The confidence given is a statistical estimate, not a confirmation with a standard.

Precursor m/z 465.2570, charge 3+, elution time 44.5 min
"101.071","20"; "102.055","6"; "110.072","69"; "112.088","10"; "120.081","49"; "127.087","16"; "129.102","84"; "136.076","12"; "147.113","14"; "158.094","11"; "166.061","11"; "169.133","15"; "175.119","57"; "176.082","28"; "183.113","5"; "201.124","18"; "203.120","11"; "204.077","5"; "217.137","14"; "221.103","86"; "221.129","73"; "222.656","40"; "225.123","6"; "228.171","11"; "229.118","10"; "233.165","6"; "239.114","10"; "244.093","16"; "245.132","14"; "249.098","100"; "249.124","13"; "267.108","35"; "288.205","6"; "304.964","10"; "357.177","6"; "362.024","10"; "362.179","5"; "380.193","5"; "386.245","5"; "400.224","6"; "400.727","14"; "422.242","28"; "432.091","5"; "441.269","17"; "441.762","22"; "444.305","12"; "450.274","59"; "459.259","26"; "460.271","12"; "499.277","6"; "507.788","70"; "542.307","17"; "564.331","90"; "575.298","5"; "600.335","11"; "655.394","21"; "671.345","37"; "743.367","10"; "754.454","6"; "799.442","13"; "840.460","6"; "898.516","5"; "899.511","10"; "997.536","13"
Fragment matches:
mz,ion
175.119,y1
288.205,y2
444.305,y3
222.656,y3++
386.245,y6++
450.274,y7++
507.788,y8++
564.331,y9++
422.242,y10+++
267.108,b2
380.193,b3
158.094,y1-NH3
542.307,y4-NH3
655.394,y5-NH3
754.454,y6-NH3
441.269,y7-H2O++
441.762,y7-NH3++
997.536,y8-NH3
499.277,y8-NH3++
249.098,b2-H2O
362.179,b3-H2O
102.055,a1
239.114,a2
201.124,int(ID-CO)
229.118,int(ID)
244.093,int(DQ)
357.177,int(IDQ)
101.071,imm. Q
110.072,imm. H
112.088,imm. R-NH3
Sequence: EHIDQVLDRIR
Confidence: high, 99%
Mods: none | Formula: C59H100N20O19 | Monoisotopic mass: 1392.7474 Da | Error: +1.3 ppm | Intensity explained: 55% | Bond coverage: 8 of 10 | Protein: Tubulin alpha chain (DPMN_058801, A0A9D4C2S2) | Taxon: Dreissena polymorpha

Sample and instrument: Organism: Dreissena polymorpha. Cleaved with trypsin. MS used: Q Exactive HF.